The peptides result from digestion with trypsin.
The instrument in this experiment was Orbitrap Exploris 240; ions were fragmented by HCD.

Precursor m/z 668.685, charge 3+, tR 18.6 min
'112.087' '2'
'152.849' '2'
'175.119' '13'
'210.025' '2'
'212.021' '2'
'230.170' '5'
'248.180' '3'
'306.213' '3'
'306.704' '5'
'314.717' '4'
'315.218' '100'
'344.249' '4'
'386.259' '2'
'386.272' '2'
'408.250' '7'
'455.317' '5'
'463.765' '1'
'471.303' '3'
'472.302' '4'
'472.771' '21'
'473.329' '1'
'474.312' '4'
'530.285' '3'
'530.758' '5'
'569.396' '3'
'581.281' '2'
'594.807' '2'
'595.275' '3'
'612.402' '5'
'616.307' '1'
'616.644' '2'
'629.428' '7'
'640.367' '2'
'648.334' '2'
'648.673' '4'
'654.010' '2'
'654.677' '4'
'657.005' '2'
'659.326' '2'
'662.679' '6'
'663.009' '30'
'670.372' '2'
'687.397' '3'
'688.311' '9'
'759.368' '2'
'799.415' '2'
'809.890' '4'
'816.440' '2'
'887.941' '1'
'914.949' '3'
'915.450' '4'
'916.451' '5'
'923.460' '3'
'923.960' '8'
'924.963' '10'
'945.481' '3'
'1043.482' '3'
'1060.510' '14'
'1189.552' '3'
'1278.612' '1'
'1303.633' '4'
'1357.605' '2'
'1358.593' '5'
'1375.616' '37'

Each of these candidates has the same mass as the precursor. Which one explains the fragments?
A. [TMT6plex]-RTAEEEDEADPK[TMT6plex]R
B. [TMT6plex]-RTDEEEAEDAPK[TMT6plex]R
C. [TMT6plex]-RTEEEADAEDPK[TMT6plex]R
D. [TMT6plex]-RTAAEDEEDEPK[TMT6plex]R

[TMT6plex]-RTAEEEDEADPK[TMT6plex]R, option A.

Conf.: 99%
What each peak is: 112.087 is immonium R-17, 175.119 is y1, 230.170 is tag ion, 306.704 is y3-17^2, 315.218 is y3^2, 386.272 is b1, 408.250 is y5^2, 455.317 is int. PK[TMT6plex], 463.765 is y6-18^2, 472.771 is y6^2, 530.285 is y7^2, 530.758 is b7^2, 594.807 is y8^2, 595.275 is b8^2, 612.402 is y3-17, 629.428 is y3, 659.326 is y9^2, 662.679 is precursor-18^3, 663.009 is precursor-17^3, 670.372 is b4-17, 687.397 is b4, 688.311 is b10^2, 759.368 is y11^2, 799.415 is b5-17, 809.890 is y12^2, 816.440 is b5, 945.481 is b6, 1043.482 is b7-17, 1060.510 is b7, 1189.552 is b8, 1357.605 is b10-18, 1358.593 is b10-17, 1375.616 is b10